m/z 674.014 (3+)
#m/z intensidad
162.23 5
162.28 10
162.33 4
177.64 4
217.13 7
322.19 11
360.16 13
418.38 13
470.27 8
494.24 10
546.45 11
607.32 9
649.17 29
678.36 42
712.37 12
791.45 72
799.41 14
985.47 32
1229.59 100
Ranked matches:
* IAHVEQIPFDASSLHNNK (0.90)
Mods: none
Monoisotopic mass: 2019.0174 Da
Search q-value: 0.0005
Precursor neutral mass: 2019.020 Da
Order taken from the database: I1-H3, V4-Q6, P8-F9, D10-A11, S13-K18
Annotated peaks: 322.19: b3, 360.16: internal PFD, 494.24: internal HVEQ, 678.36: b6, 712.37: y6, 791.45: b7, 799.41: y7, 985.47: y9, 1229.59: y11

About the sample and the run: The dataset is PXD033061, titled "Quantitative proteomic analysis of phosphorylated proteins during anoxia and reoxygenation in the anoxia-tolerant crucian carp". The sample analysed here came from Carassius carassius. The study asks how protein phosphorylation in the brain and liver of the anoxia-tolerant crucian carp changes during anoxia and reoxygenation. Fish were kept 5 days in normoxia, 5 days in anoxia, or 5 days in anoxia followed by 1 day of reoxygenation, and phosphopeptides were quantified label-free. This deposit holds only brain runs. Sample details: material: brain; extract: phosphopeptides (TiO2 enrichment). Protease: trypsin. The spectra were recorded on Q Exactive.